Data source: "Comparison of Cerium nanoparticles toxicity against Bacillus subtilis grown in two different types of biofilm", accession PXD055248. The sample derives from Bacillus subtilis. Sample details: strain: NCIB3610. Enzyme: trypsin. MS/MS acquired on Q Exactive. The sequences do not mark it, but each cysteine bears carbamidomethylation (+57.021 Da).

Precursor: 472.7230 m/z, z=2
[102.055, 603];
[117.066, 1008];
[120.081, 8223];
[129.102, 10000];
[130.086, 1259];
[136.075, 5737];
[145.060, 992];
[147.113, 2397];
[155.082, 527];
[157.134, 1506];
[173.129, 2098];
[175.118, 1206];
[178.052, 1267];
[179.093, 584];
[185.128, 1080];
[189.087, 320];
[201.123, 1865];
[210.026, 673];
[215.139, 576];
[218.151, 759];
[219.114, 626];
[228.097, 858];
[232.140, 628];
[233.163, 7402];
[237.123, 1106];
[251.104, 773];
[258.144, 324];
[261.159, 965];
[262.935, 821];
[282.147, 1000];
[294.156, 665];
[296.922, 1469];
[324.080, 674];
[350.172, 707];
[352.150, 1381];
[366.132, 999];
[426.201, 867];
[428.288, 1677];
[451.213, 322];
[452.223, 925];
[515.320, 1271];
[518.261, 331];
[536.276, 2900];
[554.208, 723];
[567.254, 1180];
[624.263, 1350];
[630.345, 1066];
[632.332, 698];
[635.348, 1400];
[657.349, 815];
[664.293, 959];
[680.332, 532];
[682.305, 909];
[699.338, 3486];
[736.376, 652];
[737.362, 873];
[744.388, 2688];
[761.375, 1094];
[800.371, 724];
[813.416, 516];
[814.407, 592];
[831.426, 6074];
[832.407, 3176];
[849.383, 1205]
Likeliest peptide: GSTYEM(ox)LK [98%]
PTMs: oxidation on M6
Elemental formula: C40H65N9O15S
Calculated mass: 943.4321 Da
Precursor error: -0.7 ppm
Backbone bonds with an ion: 4 of 7
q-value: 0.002
Protein match: Oligopeptide-binding protein AppA (appA, P42061)
Species: Bacillus subtilis
Neutral mass: 943.431 Da
Order not fixed by the main ion series: G1-S2, E5-L7
Ions assigned: y1-H2O 129.102 | immonium Y 136.075 | y5 699.338 | y4 536.276 | y1 147.113 | internal-STY 352.150 | y1-NH3 130.086 | a2 117.066 | b2 145.060 | y5-NH3 682.305 | b3-H2O 228.097 | y6 800.371 | y5 2+ 350.172 | immonium E 102.055 | y4-H2O 518.261
Likely interfering peptide: ISNDSPIAK/2 at m/z 472.76, with b2 201.123 | y2 218.151 | y4 428.288 | y5 515.320 | y6 630.345 | y7 744.388 | y8 831.426